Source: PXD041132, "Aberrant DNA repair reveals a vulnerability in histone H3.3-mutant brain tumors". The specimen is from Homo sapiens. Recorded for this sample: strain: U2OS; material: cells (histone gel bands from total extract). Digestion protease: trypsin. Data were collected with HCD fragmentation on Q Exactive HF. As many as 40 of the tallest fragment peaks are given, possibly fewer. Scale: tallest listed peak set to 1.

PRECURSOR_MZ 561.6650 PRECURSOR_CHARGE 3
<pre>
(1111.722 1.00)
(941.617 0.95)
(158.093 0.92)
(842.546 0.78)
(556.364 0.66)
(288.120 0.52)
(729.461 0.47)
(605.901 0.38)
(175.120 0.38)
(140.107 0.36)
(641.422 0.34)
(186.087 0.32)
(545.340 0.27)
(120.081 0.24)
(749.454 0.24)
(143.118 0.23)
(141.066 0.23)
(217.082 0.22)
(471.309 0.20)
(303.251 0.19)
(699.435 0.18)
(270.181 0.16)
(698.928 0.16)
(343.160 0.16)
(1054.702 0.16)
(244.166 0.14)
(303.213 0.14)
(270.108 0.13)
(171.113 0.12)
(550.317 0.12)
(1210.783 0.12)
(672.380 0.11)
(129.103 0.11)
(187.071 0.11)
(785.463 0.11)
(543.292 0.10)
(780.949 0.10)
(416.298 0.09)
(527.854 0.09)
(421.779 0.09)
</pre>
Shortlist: {"NATDAVGIVLK[Propionyl]ELKR": "90%"}
Theoretical neutral mass: 1681.9727 Da
Error: +0.3 ppm
Share of listed intensity explained: 84%
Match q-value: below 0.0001
Protein match: Small ribosomal subunit protein mS29 (DAP3, P51398)
Protein positions: 235-249
Neutral mass: 1681.973 Da
Order taken from the database: N1-A2
Fragment ions: AV-CO internal at 143.118, a2+ at 158.093, AV internal at 171.113, y1+ at 175.120, b2+ at 186.087, DA internal at 187.071, TD internal at 217.082, b3-NH3+ at 270.108, VGI internal at 270.181, ATD internal at 288.120, y2+ at 303.213, DAVG internal at 343.160, y3+ at 416.298, y6++ at 421.779, y7++ at 471.309, y8++ at 527.854, y4+ at 545.340, y9++ at 556.364, y10++ at 605.901, y11++ at 641.422, y12++ at 698.928, y12++ 13C at 699.435, y5+ at 729.461, y13++ at 749.454, y6+ at 842.546, y7+ at 941.617, y8+ at 1054.702, y9+ at 1111.722, y10+ at 1210.783